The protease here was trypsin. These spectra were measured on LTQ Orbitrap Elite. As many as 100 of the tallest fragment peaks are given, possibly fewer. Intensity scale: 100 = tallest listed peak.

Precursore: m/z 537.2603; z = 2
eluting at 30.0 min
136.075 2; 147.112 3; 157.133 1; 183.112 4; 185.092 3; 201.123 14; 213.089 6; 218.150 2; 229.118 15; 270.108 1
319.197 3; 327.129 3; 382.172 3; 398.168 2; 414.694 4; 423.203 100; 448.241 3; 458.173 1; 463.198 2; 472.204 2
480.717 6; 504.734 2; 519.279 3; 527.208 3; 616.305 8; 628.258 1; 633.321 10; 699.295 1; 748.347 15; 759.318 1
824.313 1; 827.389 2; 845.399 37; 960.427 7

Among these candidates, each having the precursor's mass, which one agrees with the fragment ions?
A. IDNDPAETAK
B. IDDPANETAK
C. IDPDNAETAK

Option C: IDPDNAETAK. Count of matched b and y ions: 10 for A, 10 for B and 12 for C.

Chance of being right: 99%
Annotation: {"y1": 147.112, "int(DP-CO)": 185.092, "a2": 201.123, "int(DP)": 213.089, "y2": 218.150, "b2": 229.118, "y3": 319.197, "int(PDN)": 327.129, "int(PDNA)": 398.168, "y8-NH3²⁺": 414.694, "y8²⁺": 423.203, "y4": 448.241, "y9-NH3²⁺": 472.204, "y9²⁺": 480.717, "y5": 519.279, "int(PDNAE)": 527.208, "int(PDNAET)": 628.258, "y6": 633.321, "y7": 748.347, "y8-H2O": 827.389, "y8": 845.399, "y9": 960.427}